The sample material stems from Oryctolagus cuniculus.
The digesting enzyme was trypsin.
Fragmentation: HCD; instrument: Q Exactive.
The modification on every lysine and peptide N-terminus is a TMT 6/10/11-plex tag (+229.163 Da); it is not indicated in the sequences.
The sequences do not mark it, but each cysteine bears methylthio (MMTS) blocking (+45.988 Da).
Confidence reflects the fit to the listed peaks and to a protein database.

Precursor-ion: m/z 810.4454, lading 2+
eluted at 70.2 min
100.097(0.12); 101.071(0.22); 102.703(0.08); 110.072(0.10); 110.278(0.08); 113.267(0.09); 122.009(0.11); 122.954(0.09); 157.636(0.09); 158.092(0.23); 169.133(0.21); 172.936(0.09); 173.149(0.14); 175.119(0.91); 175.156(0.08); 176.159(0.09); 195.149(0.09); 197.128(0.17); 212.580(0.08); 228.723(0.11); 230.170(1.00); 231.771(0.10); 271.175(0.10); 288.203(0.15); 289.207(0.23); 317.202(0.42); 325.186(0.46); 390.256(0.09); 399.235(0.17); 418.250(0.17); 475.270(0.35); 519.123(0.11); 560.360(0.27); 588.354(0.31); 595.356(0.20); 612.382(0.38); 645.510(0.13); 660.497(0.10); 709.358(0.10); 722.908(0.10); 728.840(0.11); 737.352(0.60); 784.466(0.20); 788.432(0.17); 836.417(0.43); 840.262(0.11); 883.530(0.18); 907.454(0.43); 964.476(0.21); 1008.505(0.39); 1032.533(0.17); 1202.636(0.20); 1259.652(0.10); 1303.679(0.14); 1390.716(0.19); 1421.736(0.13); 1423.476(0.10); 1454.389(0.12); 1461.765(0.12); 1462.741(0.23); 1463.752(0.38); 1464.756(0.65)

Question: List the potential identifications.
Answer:
  STGLCVATPVQLR, probability 0.99

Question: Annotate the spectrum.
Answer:
101.071 imm(Q)
158.092 y_1-NH3
169.133 PV-CO internal
175.119 y_1
197.128 PV internal
230.170 whole tag
271.175 y_2-NH3
288.203 y_2
289.207 a_1
317.202 b_1
325.186 PVQ internal
390.256 a_2
399.235 y_3-NH3
418.250 b_2
475.270 b_3
560.360 a_4
588.354 b_4
595.356 y_5-NH3
612.382 y_5
709.358 a_5
737.352 b_5
784.466 y_7
836.417 b_6
883.530 y_8
907.454 b_7
1008.505 b_8
1032.533 y_9
1202.636 y_11
1303.679 y_12

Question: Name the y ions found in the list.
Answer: y1, y2, y5, y7, y8, y9, y11 and y12.

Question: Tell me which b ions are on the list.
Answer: b1, b2, b3, b4, b5, b6, b7 and b8.

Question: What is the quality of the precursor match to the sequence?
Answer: The theoretical value, m/z 810.4442, yields a relative error of +1.5 ppm.